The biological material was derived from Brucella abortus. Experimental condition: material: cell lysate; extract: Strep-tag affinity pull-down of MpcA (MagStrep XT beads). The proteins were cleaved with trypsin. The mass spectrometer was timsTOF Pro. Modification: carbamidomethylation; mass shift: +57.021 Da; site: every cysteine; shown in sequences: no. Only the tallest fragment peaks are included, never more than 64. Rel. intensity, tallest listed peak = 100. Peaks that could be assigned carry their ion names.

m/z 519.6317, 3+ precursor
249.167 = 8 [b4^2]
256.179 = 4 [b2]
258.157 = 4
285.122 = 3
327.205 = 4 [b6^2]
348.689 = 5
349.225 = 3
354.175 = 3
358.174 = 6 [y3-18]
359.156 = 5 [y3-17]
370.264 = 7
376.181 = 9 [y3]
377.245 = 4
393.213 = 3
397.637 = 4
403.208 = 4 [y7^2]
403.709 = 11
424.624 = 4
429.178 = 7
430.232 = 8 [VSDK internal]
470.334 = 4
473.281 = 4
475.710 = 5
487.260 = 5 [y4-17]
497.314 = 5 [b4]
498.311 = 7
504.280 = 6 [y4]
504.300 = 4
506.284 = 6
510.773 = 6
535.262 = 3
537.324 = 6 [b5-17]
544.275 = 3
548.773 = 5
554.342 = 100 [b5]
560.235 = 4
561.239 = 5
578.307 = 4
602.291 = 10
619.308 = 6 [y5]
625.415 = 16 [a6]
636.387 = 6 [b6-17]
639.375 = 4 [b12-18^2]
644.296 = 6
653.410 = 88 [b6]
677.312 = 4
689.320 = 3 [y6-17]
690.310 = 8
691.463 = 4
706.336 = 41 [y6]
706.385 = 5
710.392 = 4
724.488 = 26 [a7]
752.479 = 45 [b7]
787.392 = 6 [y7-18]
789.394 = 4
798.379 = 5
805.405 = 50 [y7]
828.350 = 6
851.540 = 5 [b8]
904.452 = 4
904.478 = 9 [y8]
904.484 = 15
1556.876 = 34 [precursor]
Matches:
1) RVLQGVVVSDKNDK, confident
Mods: none | Calculated monoisotopic mass: 1555.8682 Da | Mass error: +3.2 ppm | Species: Brucella abortus | Measured neutral mass: 1555.873 Da | Order taken from the database: R1-V2, L3-Q4, N12-K14